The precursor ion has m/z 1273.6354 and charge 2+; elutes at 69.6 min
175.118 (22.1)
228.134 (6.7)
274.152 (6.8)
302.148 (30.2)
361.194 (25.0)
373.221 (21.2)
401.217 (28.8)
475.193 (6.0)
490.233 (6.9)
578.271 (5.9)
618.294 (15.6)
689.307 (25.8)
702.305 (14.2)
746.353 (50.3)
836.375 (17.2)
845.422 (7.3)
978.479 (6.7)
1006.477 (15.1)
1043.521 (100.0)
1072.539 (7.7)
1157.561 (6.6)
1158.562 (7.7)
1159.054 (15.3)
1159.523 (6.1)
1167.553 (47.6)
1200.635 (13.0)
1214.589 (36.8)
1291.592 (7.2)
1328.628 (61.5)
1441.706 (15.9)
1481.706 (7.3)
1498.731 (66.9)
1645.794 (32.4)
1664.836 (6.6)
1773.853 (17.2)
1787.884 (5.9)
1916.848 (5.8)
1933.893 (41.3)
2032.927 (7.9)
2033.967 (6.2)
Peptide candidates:
- VLPGFVC[Carbamidomethyl]QFGINGNPTVQQEWR | 0.99
Modified residues: carbamidomethylation on C7 | Formula: C115H172N32O32S | Monoisotopic mass: 2545.2536 Da | Error: +1.0 ppm | Share of listed intensity explained: 80% | Cleavages seen: 16 of 21 | Protein's organism: Phaeodactylum tricornutum | Order not fixed by the main ion series: V1-L2, P3-V6, P15-T16
Fragment annotation:
y1: 175.12
y2: 361.19
y3: 490.23
y4: 618.29
y5: 746.35
y6: 845.42
y8: 1043.52
y9: 1157.56
y10: 1214.59
y11: 1328.63
y12: 1441.71
y13: 1498.73
y14: 1645.79
y15: 1773.85
y16: 1933.89
y20²⁺: 1167.55
y13-NH3: 1481.71
y16-NH3: 1916.85
int IN: 228.13
int PGF: 302.15
int PGFV: 401.22
int PGFVC[Carbamidomethyl]Q: 689.31
y9 M+1: 1158.56

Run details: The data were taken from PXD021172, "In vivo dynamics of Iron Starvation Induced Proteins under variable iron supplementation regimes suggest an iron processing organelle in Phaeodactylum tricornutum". Taxon: Phaeodactylum tricornutum. The sample: material: cells. Protein cleavage by trypsin. For these measurements the instrument was Q Exactive Plus.